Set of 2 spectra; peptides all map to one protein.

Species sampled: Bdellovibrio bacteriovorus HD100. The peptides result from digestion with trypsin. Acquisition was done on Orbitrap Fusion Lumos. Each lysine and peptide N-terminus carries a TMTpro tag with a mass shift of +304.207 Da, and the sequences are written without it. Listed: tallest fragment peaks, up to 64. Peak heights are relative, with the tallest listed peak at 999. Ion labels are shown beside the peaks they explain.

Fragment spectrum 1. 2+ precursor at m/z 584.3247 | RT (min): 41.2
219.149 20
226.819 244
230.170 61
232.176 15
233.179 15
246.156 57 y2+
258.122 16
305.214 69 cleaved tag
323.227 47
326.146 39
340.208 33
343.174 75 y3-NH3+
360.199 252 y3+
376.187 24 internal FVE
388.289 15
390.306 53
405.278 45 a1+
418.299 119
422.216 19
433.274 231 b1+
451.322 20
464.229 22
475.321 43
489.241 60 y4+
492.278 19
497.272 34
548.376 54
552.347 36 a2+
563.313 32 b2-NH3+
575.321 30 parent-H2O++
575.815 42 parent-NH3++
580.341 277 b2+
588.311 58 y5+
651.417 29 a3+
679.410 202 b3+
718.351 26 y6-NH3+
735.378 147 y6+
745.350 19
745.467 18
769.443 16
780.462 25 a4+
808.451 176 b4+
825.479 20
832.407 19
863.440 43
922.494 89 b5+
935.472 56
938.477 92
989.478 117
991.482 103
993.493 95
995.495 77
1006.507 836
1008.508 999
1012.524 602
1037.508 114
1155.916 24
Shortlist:
1) QFVENAR [secure, 99%]

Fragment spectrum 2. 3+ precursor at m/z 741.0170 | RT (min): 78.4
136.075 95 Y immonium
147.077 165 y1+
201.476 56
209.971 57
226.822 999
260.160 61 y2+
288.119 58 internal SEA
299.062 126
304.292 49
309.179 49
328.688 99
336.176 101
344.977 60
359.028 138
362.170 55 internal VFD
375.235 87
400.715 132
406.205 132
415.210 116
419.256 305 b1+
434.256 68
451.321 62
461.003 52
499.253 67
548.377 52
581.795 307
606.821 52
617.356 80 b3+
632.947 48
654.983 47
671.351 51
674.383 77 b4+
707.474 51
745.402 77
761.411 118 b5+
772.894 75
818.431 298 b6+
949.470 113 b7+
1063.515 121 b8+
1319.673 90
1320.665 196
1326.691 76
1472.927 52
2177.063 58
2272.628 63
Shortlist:
1) NPTGSGMNVFDYSSEAIQ [secure, 99%]

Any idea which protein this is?
Uncharacterized protein (Bd0217, Q6MR80).

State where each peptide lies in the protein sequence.
QFVENAR (144-150), NPTGSGMNVFDYSSEAIQ (173-190).

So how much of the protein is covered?
In residues: 25 of 190, or 13%.